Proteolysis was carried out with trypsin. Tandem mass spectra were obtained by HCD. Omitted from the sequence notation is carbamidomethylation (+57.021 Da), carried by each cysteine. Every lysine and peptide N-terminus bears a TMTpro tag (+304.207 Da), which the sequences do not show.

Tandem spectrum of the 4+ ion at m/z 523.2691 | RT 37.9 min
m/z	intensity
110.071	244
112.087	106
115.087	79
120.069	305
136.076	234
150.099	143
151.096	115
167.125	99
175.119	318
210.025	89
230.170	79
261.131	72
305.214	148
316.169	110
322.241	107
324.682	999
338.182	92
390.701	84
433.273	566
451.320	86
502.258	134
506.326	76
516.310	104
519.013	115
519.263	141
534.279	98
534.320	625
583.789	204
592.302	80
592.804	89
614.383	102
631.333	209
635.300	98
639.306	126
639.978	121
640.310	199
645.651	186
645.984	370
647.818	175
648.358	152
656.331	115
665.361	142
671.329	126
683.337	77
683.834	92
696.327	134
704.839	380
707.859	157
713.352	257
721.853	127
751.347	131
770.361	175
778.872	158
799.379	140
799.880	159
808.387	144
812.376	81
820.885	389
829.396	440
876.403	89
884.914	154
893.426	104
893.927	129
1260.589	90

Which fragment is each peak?
- y1 +R, 175.119
- y2 +Y, 338.182
- y5 +PGR, 648.358
- y5++, 324.682
- y9++, 592.302
- y10++ +Q, 656.331
- y11++ +N, 713.352
- y12++ +M, 778.872
- y13++ +T, 829.396
- b1 +Q, 433.273
- b2 +T, 534.320
- b3 +M, 665.361
- b9++, 721.853
- y4-NH3, 534.279
- y5-NH3, 631.333
- y5-NH3++, 316.169
- y8-NH3++, 502.258
- y9-NH3++, 583.789
- y10-NH3++, 647.818
- y11-NH3++, 704.839
- y12-NH3++, 770.361
- y13-NH3++, 820.885
- b2-H2O, 516.310
- a2, 506.326
- prec-NH3++++, 519.013
- imm R-NH3, 112.087
- imm Y, 136.076
- whole tag, 305.214
- prec-NH3++++ isotope, 519.263
- y9++ isotope, 592.804

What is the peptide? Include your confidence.
QTMNQYSREPGRYR
Assignment confidence: 0.99

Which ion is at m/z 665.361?
At m/z 665.361: b3, corresponding to the first 3 residues (QTM), charge 1+.

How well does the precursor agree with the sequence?
The calculated m/z comes out at 523.2685, for an error of +1.2 ppm.